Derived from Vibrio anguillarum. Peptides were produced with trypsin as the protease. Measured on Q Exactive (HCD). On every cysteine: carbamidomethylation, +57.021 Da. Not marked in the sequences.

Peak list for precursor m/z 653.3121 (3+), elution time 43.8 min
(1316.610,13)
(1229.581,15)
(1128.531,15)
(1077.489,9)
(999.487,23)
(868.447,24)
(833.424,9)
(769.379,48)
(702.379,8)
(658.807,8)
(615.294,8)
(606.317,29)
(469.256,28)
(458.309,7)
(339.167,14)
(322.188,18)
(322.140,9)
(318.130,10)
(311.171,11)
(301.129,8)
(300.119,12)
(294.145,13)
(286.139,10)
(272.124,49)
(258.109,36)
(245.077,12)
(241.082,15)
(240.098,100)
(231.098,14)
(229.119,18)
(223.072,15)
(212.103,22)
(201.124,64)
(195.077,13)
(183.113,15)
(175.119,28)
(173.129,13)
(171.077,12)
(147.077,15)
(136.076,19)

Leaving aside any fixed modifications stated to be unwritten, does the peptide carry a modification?
Modifications to report: none.

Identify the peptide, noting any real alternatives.
EQVGDLSTEMVYHFFR (prob. 0.99)

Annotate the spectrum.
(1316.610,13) y10+
(1229.581,15) y9+
(1128.531,15) y8+
(1077.489,9) ?
(999.487,23) y7+
(868.447,24) y6+
(833.424,9) ?
(769.379,48) y5+
(702.379,8) ?
(658.807,8) y10++
(615.294,8) y9++
(606.317,29) y4+
(469.256,28) y3+
(458.309,7) ?
(339.167,14) b3-H2O+
(322.188,18) y2+
(322.140,9) ?
(318.130,10) STE internal
(311.171,11) ?
(301.129,8) YH internal
(300.119,12) STE-H2O internal
(294.145,13) ?
(286.139,10) GDL internal
(272.124,49) VGD internal
(258.109,36) b2+
(245.077,12) ?
(241.082,15) b2-NH3+
(240.098,100) b2-H2O+
(231.098,14) TE internal
(229.119,18) ?
(223.072,15) ?
(212.103,22) ?
(201.124,64) LS internal
(195.077,13) ?
(183.113,15) LS-H2O internal
(175.119,28) y1+
(173.129,13) LS-CO internal
(171.077,12) ?
(147.077,15) ?
(136.076,19) imm. Y
Probably mixed in: DLDEMEDILGR [z=2] - b2+ 229.12, y4+ 458.31, y6+ 702.38, y7+ 833.42, y9+ 1077.49